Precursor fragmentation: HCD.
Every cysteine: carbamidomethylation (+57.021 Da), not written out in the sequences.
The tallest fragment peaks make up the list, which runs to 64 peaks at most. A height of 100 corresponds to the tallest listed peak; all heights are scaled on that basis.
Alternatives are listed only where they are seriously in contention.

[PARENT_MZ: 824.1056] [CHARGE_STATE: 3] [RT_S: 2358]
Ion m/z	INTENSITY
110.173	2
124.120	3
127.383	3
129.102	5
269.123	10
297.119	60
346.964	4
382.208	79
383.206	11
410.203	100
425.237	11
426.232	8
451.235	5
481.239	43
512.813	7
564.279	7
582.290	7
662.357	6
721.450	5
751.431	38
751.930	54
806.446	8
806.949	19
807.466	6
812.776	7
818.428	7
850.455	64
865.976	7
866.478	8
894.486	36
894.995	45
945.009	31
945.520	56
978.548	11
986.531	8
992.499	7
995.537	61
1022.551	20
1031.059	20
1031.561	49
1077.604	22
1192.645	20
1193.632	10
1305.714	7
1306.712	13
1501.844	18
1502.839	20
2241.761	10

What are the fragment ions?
[(410.203, "b5"), (382.208, "a5"), (850.455, "y7"), (995.537, "y18++"), (297.119, "b4"), (751.930, "y13++ isotope"), (1031.561, "y19++ isotope"), (894.995, "y16++ isotope"), (481.239, "b6"), (751.431, "y13++"), (894.486, "y16++"), (945.009, "y17++"), (1077.604, "y9"), (1502.839, "y13 isotope"), (1022.551, "y19-NH3++"), (1031.059, "y19++"), (1192.645, "y10"), (806.949, "y14-NH3++"), (1501.844, "y13"), (978.548, "y8"), (425.237, "int. PVLD"), (269.123, "a4"), (986.531, "y18-H2O++"), (806.446, "y14-H2O++"), (426.232, "int. TQPV"), (866.478, "y15++ isotope"), (582.290, "b7"), (564.279, "b7-H2O"), (865.976, "y15++"), (818.428, "precursor-NH3+++"), (1305.714, "y11")]

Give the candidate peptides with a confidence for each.
1) (pyro)-QAGGLATTGTQPVLDVKPEAIHQR (confident)

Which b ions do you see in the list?
b4, b5, b6 and b7.

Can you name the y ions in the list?
y7, y8, y9, y10, y11, y13, y15, y16, y17, y18 and y19.

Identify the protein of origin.
Fructose-1,6-bisphosphatase isozyme 2 (FBP2, O00757), residues 291 to 314.